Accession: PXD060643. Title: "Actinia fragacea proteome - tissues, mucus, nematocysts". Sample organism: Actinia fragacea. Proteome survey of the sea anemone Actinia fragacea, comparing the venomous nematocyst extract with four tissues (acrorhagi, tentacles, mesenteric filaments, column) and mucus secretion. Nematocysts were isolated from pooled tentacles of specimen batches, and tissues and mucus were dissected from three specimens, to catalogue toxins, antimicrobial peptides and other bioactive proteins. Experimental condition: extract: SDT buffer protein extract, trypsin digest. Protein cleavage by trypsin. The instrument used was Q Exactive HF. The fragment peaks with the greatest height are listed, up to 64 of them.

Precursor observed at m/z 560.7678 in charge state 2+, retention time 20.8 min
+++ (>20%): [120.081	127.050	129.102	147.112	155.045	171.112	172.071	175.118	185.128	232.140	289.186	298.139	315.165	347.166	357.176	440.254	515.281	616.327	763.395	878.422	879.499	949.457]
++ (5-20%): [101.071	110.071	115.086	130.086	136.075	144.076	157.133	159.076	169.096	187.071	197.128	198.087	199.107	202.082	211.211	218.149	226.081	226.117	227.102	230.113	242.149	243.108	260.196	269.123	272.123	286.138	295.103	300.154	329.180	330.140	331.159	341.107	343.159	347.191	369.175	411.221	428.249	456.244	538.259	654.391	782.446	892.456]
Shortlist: {"GNADFTPEAAK": 0.99}
Modified residues: none; Chemical formula: C48H73N13O18; Error: +1.2 ppm; Protein match: Death-associated protein 1-like (LOC116287174, A0A6P8GZT7); Position in protein: 69-79; Precursor neutral mass: 1119.521 Da
Ions assigned: 120.081 (F immonium) | 129.102 (y1-H2O) | 130.086 (y1-NH3) | 144.076 (a2) | 147.112 (y1) | 155.045 (b2-NH3) | 159.076 (int AD-CO) | 171.112 (int TP-CO) | 172.071 (b2) | 187.071 (int AD) | 199.107 (int TP) | 218.149 (y2) | 226.081 (b3-NH3) | 227.102 (int PE) | 243.108 (b3) | 272.123 (int EAA) | 289.186 (y3) | 298.139 (int PEA) | 300.154 (y6-NH3^2) | 341.107 (b4-NH3) | 369.175 (int PEAA) | 515.281 (y5) | 616.327 (y6) | 763.395 (y7) | 878.422 (y8) | 949.457 (y9)